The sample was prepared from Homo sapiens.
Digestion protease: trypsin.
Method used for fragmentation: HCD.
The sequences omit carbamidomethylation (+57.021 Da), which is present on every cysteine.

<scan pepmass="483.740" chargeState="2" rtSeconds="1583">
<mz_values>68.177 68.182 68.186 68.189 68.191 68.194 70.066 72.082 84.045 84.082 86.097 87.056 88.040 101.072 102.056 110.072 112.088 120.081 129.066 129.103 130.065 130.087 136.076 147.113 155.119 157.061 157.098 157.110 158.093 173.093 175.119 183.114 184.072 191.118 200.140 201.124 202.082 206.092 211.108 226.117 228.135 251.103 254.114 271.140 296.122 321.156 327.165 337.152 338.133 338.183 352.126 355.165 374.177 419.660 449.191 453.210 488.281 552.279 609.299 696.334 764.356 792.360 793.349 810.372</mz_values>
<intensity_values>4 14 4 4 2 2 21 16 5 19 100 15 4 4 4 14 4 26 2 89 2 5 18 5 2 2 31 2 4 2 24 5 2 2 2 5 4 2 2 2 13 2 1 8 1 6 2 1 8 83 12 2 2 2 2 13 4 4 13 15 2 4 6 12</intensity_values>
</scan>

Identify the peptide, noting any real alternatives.
(carb)-LNSGVDYR (very likely)

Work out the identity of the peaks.
86.097 (immonium L/I); 129.103 (a(1)); 338.183 (y(2)); 157.098 (b(1)); 175.119 (y(1)); 136.076 (immonium Y); 72.082 (immonium V); 696.334 (y(6)); 87.056 (immonium N); 453.210 (y(3)); 609.299 (y(5)); 810.372 (y(7)); 271.140 (b(2)); 793.349 (y(7)-NH3); 321.156 (y(2)-NH3); 158.093 (y(1)-NH3); 792.360 (b(7)); 552.279 (y(4)); 112.088 (immonium R-NH3); 88.040 (immonium D); 202.082 (int(NS)); 157.110 (y(1)-H2O); 184.072 (int(NS-H2O)); 764.356 (a(7)); 254.114 (b(2)-NH3)

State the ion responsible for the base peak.
Ion immonium L/I is the peak at m/z 86.097: the immonium ion of leucine or isoleucine.